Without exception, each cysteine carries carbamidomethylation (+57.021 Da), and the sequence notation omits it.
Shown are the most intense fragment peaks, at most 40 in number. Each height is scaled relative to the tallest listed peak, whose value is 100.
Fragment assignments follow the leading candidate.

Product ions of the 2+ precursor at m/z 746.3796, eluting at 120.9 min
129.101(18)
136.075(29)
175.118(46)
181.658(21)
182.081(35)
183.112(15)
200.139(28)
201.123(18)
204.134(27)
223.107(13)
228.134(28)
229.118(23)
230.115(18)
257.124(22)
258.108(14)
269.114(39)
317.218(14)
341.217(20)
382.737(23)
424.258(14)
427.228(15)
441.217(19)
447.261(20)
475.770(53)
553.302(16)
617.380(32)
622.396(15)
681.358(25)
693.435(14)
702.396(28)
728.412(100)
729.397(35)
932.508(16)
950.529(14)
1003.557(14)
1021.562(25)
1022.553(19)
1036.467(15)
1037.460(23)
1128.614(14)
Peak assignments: y2 (269.11), y1 (182.08), immonium Y (136.08), a2 (200.14), b2 (228.13), b11 (1021.56), b3 (341.22), b10-H2O (932.51), internal PALAAE (553.30), y11-H2O (1036.47), b6 (622.40), internal PALAA (424.26), b11-H2O (1003.56), b7 (693.44), internal AEG (258.11), b10 (950.53)
Best match: QVLPALAAEGAMASY
Probability correct: 99%
Runners-up: none in contention
Formula: C66H106N16O21S; Explained intensity: 34%; Cleavages seen: 8 of 14; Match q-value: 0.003; Species: Mycobacterium tuberculosis; Observed mass: 1490.745 Da

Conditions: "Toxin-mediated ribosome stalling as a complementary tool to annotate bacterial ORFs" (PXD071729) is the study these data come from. The analysed material came from Mycobacterium tuberculosis H37Rv. The protease used was trypsin. Instrument used: Orbitrap Eclipse.